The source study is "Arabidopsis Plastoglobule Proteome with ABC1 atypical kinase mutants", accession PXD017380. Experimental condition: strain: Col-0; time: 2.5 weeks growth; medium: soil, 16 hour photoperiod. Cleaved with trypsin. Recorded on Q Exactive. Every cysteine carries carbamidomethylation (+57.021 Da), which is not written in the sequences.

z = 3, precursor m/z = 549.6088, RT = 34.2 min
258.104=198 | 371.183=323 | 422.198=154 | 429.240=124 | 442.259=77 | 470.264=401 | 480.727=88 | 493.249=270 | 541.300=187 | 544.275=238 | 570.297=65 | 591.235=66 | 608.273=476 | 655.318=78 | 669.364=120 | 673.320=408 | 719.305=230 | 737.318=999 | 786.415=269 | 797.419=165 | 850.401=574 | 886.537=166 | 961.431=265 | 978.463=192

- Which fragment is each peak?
  470.264: b(5)+
480.727: y(8)-H2O++
493.249: y(4)+
541.300: b(6)+
544.275: y(5)-CH4SO+
608.273: y(5)+
669.364: b(7)+
673.320: y(6)-CH4SO+
719.305: y(6)-H2O+
737.318: y(6)+
797.419: b(8)+
850.401: y(7)+
961.431: y(8)-NH3+
978.463: y(8)+

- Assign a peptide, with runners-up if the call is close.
  1. VADALAQQLEDAM[+15.9949]QK (high)

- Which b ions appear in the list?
  b5, b6, b7 and b8.

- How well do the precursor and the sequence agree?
  m/z calculated: 549.6067. Resulting error: +3.9 ppm.